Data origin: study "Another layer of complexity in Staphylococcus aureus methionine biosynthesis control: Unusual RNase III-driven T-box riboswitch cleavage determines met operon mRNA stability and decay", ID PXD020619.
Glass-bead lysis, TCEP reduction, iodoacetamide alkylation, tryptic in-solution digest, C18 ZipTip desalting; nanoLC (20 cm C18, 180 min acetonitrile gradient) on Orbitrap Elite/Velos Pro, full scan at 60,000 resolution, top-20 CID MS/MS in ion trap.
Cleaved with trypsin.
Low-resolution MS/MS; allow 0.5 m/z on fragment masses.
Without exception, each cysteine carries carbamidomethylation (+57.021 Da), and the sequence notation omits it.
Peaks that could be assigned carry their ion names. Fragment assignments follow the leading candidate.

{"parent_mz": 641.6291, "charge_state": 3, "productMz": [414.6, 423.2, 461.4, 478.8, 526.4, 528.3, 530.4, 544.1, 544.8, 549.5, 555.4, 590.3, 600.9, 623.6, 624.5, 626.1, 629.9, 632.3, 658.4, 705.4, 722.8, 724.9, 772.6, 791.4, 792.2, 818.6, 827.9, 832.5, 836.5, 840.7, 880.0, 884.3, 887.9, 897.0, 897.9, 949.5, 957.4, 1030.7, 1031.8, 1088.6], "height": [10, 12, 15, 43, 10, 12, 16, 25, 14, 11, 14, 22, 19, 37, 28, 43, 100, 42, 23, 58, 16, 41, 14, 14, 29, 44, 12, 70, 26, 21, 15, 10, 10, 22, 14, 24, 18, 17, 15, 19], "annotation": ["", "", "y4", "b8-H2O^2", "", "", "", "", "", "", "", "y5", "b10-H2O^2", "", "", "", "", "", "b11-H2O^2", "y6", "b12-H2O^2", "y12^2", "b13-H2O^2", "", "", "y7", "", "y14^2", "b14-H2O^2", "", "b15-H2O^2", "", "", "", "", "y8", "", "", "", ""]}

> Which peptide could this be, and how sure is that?
QMSQFSHQMLDEVQSK
Confidence in the match: confident

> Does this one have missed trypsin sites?
Zero.

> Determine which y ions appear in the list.
y4, y5, y6, y7, y8, y12 and y14.

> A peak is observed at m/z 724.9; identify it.
The ion y12^2 gives the peak at m/z 724.9; it corresponds to the last 12 residues (FSHQMLDEVQSK), charge 2+.

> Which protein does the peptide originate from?
TelA-like protein SAV1406 (SAV1406, P60107), residues 65 to 80.